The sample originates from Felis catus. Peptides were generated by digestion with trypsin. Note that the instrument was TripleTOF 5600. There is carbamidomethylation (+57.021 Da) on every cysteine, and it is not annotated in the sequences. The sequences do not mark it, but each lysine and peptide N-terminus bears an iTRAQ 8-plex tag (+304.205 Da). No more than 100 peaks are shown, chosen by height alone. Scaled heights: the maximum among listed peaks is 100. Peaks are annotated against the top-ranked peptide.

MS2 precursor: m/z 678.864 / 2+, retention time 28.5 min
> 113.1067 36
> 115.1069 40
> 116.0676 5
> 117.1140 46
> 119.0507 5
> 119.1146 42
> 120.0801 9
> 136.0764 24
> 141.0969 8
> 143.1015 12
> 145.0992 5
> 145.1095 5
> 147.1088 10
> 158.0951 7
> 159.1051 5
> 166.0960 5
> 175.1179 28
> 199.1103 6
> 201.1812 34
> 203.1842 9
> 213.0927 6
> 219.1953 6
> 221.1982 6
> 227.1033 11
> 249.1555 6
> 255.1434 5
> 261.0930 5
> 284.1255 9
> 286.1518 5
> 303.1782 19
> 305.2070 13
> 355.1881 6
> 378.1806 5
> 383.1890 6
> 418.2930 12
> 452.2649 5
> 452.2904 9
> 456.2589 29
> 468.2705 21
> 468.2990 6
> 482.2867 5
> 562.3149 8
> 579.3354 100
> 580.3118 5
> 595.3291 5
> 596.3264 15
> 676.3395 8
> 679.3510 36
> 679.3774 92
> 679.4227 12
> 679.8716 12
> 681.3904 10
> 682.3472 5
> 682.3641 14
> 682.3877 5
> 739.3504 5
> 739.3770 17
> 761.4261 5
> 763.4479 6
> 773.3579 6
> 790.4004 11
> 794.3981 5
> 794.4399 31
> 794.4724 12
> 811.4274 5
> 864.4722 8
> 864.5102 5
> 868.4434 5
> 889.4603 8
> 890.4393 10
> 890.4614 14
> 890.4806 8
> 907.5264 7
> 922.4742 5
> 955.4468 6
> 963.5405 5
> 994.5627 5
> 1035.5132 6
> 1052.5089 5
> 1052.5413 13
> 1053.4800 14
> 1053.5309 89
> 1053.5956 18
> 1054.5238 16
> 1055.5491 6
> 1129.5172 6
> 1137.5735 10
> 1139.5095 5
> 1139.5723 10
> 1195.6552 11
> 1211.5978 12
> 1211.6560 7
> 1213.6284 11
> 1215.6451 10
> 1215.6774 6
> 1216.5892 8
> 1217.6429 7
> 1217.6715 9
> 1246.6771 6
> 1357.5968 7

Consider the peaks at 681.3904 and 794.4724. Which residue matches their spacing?
The gap amounts to 113.0820; the matching residue is leucine or isoleucine (L/I) at residue mass 113.0841.

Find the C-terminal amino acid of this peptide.
Arginine (R).

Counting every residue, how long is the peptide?
Its length is 8 residues.

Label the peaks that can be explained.
* 175.1179 = y1 +R
* 303.1782 = y2 +Q
* 676.3395 = y5 +LME
* 790.4004 = y6 +N
* 889.4603 = y7 +V
* 468.2705 = b1 +Y
* 681.3904 = b3 +VN
* 794.4724 = b4 +L
* 158.0951 = y1-17
* 286.1518 = y2-17
* 773.3579 = y6-17
* 136.0764 = immonium Y
* 113.1067 = tag reporter
* 115.1069 = tag reporter
* 117.1140 = tag reporter
* 119.1146 = tag reporter
* 682.3877 = b3+i

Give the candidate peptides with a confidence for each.
* YVNLMEQR (0.99)

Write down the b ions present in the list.
b1, b3 and b4.

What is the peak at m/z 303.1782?
m/z 303.1782: y2, the last 2 residues (QR), charge 1+.

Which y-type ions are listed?
y1, y2, y5, y6 and y7.

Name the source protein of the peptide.
1-phosphatidylinositol 4,5-bisphosphate phosphodiesterase (PLCB1, A0ABI7X739), residues 816 to 823.